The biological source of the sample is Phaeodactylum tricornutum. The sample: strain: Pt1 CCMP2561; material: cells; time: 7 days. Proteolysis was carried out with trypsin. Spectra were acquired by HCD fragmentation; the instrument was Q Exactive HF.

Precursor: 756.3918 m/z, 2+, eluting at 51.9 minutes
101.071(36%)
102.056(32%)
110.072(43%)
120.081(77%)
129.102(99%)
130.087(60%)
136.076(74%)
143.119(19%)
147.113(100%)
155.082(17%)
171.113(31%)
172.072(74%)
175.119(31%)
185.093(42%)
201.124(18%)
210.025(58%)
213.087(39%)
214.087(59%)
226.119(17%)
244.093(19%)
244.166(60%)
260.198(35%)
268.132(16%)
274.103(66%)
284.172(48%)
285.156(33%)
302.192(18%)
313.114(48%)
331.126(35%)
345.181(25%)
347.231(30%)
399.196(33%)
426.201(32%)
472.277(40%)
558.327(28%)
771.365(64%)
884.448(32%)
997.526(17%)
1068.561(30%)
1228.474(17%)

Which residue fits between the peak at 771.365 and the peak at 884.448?
That is a gap of 113.083, so it matches leucine or isoleucine (L/I) (residue mass 113.084).

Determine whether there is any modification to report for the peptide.
None.

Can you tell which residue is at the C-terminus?
K (lysine).

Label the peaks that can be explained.
y1 +K 147.113
y2 +H 284.172
y3 +D 399.196
y7 771.365
y8 +I 884.448
y9 +L 997.526
y10 +A 1068.561
b3 +ESN 331.126
y1-H2O 129.102
y1-NH3 130.087
b3-H2O 313.114
b4-H2O 426.201
a1 102.056
imm(H) 110.072

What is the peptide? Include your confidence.
ESNLALIGSDLDHK, 99%

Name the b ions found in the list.
b3.

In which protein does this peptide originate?
Gelsolin-like domain-containing protein (PTTT1_LOCUS46913, A0A8J9TX63), residues 9 to 22.

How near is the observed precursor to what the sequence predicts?
The calculated value is m/z 756.3886, and the resulting error is +4.2 ppm.

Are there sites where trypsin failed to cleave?
None present.